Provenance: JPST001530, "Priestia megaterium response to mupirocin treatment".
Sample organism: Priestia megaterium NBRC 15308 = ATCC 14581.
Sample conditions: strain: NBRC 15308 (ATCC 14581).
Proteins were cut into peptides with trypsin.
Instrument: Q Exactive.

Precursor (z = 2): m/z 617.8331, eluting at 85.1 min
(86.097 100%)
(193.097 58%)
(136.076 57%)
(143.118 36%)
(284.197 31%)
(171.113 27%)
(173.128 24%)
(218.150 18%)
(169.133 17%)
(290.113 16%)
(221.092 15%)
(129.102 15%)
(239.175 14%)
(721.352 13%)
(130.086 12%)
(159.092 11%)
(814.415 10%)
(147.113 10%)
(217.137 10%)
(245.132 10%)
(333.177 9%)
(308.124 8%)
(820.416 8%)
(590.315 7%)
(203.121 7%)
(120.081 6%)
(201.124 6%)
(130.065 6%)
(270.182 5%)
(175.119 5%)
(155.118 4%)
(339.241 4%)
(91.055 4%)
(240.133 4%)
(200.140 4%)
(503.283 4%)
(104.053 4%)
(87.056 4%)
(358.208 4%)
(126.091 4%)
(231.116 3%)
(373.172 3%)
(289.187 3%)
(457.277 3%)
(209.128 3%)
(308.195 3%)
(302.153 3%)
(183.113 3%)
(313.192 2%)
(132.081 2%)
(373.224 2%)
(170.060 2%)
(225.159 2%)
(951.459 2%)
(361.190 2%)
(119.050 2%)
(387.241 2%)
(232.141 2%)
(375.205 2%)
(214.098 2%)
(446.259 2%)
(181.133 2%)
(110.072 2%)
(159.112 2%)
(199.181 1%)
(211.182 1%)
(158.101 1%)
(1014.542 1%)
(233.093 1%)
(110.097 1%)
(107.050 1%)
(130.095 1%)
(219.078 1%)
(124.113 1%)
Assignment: GLLMVMSGIDAK
Conf.: confident, 99%
Calculated mass: 1233.6461 Da | Mass error: +4.5 ppm | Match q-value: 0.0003 | Protein match: Vps23 core domain protein (BG04_1044, A0A0B6AKN9) | Protein positions: 316-327 | Protein's organism: Priestia megaterium | Measured neutral mass: 1233.652 Da | Residues the ladder does not order: G1-L2
Interpreted peaks: 147.113 y1, 218.150 y2, 333.177 y3, 446.259 y4, 503.283 y5, 590.315 y6, 721.352 y7, 820.416 y8, 951.459 y9, 171.113 b2, 284.197 b3, 129.102 y1-H2O, 130.086 y1-NH3, 200.140 y2-H2O, 201.124 y2-NH3, 143.118 a2, 203.121 internal MV-CO, 217.137 internal LM-CO, 219.078 internal MS, 231.116 internal MV, 245.132 internal LM, 373.172 internal SGID, 86.097 immonium L/I, 104.053 immonium M